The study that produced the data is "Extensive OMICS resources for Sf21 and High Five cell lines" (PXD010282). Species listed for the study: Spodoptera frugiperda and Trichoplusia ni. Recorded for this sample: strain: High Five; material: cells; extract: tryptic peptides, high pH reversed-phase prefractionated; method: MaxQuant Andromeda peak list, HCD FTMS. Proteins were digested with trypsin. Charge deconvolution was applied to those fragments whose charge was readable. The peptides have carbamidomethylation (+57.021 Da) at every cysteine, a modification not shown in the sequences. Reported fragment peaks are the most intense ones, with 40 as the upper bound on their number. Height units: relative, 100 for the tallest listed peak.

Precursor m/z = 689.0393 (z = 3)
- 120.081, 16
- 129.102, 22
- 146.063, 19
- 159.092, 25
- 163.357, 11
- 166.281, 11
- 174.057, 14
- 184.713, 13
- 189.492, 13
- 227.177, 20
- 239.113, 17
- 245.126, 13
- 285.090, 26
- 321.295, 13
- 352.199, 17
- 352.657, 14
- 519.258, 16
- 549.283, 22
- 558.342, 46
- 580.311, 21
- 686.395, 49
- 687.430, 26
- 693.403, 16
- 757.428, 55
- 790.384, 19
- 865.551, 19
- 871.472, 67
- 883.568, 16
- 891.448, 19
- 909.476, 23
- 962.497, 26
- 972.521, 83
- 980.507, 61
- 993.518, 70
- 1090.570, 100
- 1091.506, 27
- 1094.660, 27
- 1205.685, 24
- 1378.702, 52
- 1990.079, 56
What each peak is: 227.177 is IL internal, 239.113 is b2, 352.199 is b3, 558.342 is y5, 580.311 is b5, 686.395 is y6, 693.403 is b6, 757.428 is y7, 871.472 is y8, 891.448 is b8-H2O, 909.476 is b8, 962.497 is b9-H2O, 972.521 is y9, 980.507 is b9
Top candidate: THIDILDTALTNAQANVVR, very strong, 99%
Modified residues: none | Formula: C88H149N27O30 | Calculated mass: 2064.0964 Da | Mass error: -0.1 ppm | Explained intensity: 43% | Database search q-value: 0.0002